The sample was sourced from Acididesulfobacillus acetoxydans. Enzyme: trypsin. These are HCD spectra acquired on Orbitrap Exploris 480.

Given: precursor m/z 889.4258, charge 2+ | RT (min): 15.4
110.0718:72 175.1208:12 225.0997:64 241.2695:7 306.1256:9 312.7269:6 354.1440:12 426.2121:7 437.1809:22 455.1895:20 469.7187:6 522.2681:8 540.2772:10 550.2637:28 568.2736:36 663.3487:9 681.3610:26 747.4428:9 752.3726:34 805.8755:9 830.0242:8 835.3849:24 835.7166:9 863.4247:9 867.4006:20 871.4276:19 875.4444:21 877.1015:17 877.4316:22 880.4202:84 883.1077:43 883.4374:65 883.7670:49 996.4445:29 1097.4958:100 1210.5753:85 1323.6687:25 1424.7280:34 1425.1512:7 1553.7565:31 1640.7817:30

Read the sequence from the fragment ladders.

Precursor (2+) at m/z 889.4258: neutral mass 1776.837 Da.

Stepping through the y ions from the C-terminus, beginning from water plus a proton (19.018):
y1 175.1208: +156.1030 = R
y(n) 752.3726: +577.2518 = a gap that this step does not resolve
y(n) 867.4006: +115.0280 = D
y(n) 996.4445: +129.0439 = E
y(n) 1097.4958: +101.0513 = T
y(n) 1210.5753: +113.0795 = L/I
y(n) 1323.6687: +113.0934 = L/I
y(n) 1424.7280: +101.0593 = T
y(n) 1553.7565: +129.0285 = E
y(n) 1640.7817: +87.0252 = S
From the final y ion to the whole peptide (MH+): 137.06 = H

The b series is read from the N-terminus and starts from a proton (1.007):
b2 225.0997: +224.0924 = perhaps H + S (order unknown)
b3 354.1440: +129.0443 = E
b4 455.1895: +101.0455 = T
b5 568.2736: +113.0841 = L/I
b6 681.3610: +113.0874 = L/I

Sequence with mass gaps: HSETLLTED[577.2518]R. Mass does not tell L from I, so L stands for either.

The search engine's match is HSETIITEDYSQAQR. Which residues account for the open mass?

577.2518 Da is YSQAQ, whose residues add up to 577.250.
Total: 1776.828 Da calculated, 1776.837 Da from the precursor.

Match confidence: almost certain, 99%
Peak labels: {"imm H": 110.0718, "y1": 175.1208, "b2": 225.0997, "b3": 354.1440, "b4-H2O": 437.1809, "b4": 455.1895, "a5": 540.2772, "b5-H2O": 550.2637, "b5": 568.2736, "b6-H2O": 663.3487, "b6": 681.3610, "y6": 752.3726, "y7": 867.4006, "prec-H2O++": 880.4202, "y8": 996.4445, "y9": 1097.4958, "y10": 1210.5753, "y11": 1323.6687, "y12": 1424.7280, "y13": 1553.7565, "y14": 1640.7817}